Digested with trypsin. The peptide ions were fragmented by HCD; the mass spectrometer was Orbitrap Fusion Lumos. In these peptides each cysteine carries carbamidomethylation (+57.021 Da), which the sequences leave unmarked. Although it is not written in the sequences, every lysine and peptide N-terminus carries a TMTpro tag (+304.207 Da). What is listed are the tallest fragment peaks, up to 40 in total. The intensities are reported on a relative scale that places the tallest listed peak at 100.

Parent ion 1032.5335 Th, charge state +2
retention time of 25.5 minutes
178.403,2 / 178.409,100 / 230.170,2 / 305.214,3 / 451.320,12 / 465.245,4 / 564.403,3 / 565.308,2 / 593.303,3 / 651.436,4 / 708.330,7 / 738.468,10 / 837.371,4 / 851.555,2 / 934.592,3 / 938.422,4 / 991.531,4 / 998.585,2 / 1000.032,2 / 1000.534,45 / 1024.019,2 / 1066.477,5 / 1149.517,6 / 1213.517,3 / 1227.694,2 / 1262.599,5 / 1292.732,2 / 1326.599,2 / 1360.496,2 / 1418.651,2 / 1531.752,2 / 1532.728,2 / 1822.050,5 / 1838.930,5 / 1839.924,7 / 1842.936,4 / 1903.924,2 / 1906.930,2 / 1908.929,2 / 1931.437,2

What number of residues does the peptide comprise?
It contains 12 residues.

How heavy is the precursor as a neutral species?
That works out to 2063.052 Da: (m/z − 1.00728) × 2.

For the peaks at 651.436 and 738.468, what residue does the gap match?
The gap amounts to 87.032; the matching residue is serine (S) at residue mass 87.032.

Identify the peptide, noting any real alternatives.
{"CQDETQM(+15.99)ISSLK": "99%"}

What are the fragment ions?
mz,ion
305.214,cleaved tag
451.320,y1
465.245,b1
564.403,y2
565.308,a2
593.303,b2
651.436,y3
708.330,b3
738.468,y4
837.371,b4
851.555,y5
934.592,y6-CH4SO
938.422,b5
998.585,y6
1000.534,p-CH4SO(2+)
1024.019,p-NH3(2+)
1066.477,b6
1149.517,b7-CH4SO
1213.517,b7
1227.694,y8
1262.599,b8-CH4SO
1292.732,y9-CH4SO
1326.599,b8

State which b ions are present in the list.
b1, b2, b3, b4, b5, b6, b7 and b8.